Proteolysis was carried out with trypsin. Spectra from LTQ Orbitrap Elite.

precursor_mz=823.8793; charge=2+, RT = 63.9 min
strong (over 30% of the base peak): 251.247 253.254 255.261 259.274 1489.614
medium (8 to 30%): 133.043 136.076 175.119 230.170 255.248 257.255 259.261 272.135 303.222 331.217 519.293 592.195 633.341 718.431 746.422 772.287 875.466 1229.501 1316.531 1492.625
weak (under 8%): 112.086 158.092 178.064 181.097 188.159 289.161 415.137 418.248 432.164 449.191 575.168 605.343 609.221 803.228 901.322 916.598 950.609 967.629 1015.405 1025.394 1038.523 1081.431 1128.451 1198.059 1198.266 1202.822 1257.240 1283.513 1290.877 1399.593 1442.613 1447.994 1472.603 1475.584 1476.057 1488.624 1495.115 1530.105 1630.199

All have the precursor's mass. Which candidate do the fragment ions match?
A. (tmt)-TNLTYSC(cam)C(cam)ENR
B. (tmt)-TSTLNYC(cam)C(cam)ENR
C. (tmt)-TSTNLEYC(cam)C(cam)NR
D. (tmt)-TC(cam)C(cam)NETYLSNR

The answer is C, (tmt)-TSTNLEYC(cam)C(cam)NR. The b and y ion matches total 4 for A, 10 for B, 16 for C and 4 for D.

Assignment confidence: 99%
Fragment matches: 230.170 whole tag, 875.466 b6, 633.341 b4, 746.422 b5, 772.287 y5, 136.076 imm(Y), 133.043 imm(C(cam)), 175.119 y1, 1229.501 y9, 1316.531 y10, 718.431 a5, 303.222 a1, 331.217 b1, 519.293 b3, 592.195 y4-NH3, 272.135 y2-NH3, 609.221 y4, 1128.451 y8, 158.092 y1-NH3, 289.161 y2, 1038.523 b7, 418.248 b2, 605.343 a4, 432.164 y3-NH3, 901.322 y6, 449.191 y3, 112.086 imm(R-NH3)